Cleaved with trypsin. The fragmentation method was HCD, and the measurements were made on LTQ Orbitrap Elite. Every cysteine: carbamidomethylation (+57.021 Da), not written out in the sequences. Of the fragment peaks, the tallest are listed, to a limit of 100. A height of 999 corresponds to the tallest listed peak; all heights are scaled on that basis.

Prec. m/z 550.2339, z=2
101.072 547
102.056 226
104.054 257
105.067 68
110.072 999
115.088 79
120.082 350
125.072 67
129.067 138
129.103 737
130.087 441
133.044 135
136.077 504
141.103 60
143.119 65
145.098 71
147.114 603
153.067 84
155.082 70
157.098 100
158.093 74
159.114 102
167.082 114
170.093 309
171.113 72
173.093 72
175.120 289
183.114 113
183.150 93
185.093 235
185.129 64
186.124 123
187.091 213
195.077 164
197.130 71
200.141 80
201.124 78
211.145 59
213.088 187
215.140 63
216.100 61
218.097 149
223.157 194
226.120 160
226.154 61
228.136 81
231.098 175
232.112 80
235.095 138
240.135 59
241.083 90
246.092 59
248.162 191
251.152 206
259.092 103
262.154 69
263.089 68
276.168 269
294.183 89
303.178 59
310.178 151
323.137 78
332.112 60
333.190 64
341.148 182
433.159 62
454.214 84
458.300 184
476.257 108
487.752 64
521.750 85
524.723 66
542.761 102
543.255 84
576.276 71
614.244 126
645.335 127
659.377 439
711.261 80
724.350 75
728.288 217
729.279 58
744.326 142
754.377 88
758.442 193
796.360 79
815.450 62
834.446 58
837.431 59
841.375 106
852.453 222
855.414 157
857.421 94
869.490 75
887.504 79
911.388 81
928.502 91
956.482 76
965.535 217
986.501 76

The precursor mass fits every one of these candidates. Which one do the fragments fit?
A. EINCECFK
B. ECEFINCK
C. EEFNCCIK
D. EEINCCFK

Best fit: D

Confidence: 99%
Labelled peaks: a1 (102.056) | imm. F (120.082) | y1-18 (129.103) | y1-17 (130.087) | imm. C(cam) (133.044) | y1 (147.114) | a2 (231.098) | b2-18 (241.083) | b2 (259.092) | y2 (294.183) | y3 (454.214) | y4 (614.244) | y5-17 (711.261) | y5 (728.288) | y6 (841.375)